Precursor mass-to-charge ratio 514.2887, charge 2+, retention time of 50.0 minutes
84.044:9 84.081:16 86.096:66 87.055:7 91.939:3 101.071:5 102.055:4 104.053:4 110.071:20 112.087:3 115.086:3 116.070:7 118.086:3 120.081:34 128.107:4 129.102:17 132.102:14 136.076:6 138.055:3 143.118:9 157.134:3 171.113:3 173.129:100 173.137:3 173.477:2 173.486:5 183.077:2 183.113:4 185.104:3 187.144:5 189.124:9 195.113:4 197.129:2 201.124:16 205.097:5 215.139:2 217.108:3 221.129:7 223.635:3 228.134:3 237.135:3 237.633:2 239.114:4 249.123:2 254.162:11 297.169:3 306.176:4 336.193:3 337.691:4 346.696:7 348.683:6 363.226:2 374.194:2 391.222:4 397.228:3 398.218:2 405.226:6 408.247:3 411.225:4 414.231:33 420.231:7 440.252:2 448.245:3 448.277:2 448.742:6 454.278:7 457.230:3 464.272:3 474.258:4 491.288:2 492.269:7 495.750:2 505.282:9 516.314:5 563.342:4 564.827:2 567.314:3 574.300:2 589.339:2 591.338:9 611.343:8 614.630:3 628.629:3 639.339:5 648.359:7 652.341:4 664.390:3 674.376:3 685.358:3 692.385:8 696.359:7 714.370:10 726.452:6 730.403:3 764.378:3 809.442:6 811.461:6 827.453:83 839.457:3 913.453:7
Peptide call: SLPRHTFGL (0.99)
Molecular formula: C47H74N14O12
Precursor error: +1.7 ppm
Share of listed intensity explained: 68%
Bond coverage: 7 of 8
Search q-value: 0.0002
Protein: Transmembrane protein 205 (TMEM205, Q6UW68)
Residues: 40-48
Species: Homo sapiens
Order not shown by the fragments: S1-L2
Marked peaks:
mz,ion
132.102,y1
189.124,y2
336.193,y3
574.300,y5
730.403,y6
827.453,y7
414.231,y7++
201.124,b2
454.278,b4
591.338,b5
692.385,b6
346.696,b6++
839.457,b7
420.231,b7++
448.742,b8++
171.113,y2-H2O
809.442,y7-H2O
405.226,y7-H2O++
183.113,b2-H2O
674.376,b6-H2O
337.691,b6-H2O++
411.225,b7-H2O++
173.129,a2
563.342,a5
664.390,a6
811.461,a7
505.282,prec-H2O++
205.097,int FG
221.129,int TF-CO
239.114,int HT
249.123,int TF
254.162,int PR
391.222,int PRH
492.269,int PRHT
639.339,int PRHTF
696.359,int PRHTFG
86.096,immonium L/I
110.071,immonium H
112.087,immonium R-NH3
120.081,immonium F

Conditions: Sample from Homo sapiens. Recorded for this sample: run type: fraction series; strain: SK-N-MC expressing HLA-A*02:01; material: cells; health: Ewing sarcoma; treatment: interferon gamma; dose: 100 IU/mL; time: 24 h; extract: HLA class I peptides (bb7.2 immunoprecipitation); fraction: 1. These are peptides measured without any protease digest. Instrument: Orbitrap Fusion (fragmentation by HCD).